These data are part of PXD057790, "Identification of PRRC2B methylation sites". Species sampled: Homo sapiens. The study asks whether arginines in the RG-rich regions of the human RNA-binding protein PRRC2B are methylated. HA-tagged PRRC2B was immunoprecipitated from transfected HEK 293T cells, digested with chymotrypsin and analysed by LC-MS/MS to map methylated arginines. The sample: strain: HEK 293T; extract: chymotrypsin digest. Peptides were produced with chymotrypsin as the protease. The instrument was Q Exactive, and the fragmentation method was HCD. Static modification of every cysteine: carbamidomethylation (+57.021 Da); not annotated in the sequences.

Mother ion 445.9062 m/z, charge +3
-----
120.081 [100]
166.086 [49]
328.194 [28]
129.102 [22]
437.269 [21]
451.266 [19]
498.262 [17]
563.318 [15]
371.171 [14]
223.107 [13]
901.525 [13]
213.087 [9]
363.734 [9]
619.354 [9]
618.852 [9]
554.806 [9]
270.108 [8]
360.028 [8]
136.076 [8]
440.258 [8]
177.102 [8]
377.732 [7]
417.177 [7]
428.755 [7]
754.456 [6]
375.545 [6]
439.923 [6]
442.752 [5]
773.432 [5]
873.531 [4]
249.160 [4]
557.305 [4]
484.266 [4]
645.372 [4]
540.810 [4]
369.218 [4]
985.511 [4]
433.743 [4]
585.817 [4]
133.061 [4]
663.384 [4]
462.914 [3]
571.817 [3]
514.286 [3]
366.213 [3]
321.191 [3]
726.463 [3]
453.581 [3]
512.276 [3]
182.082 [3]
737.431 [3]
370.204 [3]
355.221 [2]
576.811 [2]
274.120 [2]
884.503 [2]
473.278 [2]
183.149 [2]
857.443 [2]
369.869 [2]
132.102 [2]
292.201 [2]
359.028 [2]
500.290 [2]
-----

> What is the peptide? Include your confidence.
KQVRELFPDGF
Reliability: 0.99

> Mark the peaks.
120.081 (b2-H2O++) | 166.086 (y1) | 213.087 (internal-PD) | 223.107 (y2) | 270.108 (internal-PDG) | 321.191 (b5++) | 369.218 (b6-NH3++) | 377.732 (b6++) | 417.177 (y4-H2O) | 442.752 (b7-NH3++) | 451.266 (b7++) | 557.305 (b9++) | 576.811 (b10-H2O++) | 585.817 (b10++) | 726.463 (a6) | 737.431 (b6-NH3) | 754.456 (b6) | 873.531 (a7) | 884.503 (b7-NH3) | 901.525 (b7)

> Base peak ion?
The signal at m/z 120.081 is annotated b2-H2O++: the first 2 residues (KQ), charge 2+ after loss of water.

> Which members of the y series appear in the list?
y1 and y2.

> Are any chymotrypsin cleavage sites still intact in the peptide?
Missed cleavage count: 1; located after L6.